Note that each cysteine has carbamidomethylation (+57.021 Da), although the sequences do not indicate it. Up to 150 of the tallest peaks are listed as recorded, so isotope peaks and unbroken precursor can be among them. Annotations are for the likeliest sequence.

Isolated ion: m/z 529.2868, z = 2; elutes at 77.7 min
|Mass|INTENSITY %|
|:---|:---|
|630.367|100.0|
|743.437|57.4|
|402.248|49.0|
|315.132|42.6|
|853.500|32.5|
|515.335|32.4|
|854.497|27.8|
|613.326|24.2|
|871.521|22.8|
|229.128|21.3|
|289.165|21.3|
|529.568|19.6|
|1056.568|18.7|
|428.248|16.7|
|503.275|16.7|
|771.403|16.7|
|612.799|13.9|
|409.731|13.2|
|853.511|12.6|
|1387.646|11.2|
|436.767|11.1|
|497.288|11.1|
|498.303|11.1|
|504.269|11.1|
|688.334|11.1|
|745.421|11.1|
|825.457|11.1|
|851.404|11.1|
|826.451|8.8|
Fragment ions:
289.165 → y2
402.248 → y3
515.335 → y4
630.367 → y5
743.437 → y6
871.521 → y7
315.132 → b3
498.303 → y4-NH3
613.326 → y5-NH3
853.500 → y7-H2O
854.497 → y7-H2O isotope
Proposed sequence: GEQLDLLNR (almost certain, 99%)
Mods: none | Monoisotopic mass: 1056.5564 Da | Error: +2.5 ppm | Matched intensity: 63% | Bond coverage: 6 of 8

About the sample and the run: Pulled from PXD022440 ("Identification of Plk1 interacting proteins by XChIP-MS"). This sample is of Xenopus laevis origin. Recorded for this sample: material: chromatin immunoprecipitate from sperm nuclei replicated in egg extract; extract: formaldehyde cross-linked chromatin immunoprecipitation, in-gel tryptic digest. Peptides were generated by digestion with trypsin. Mass spectrometer: TripleTOF 4600.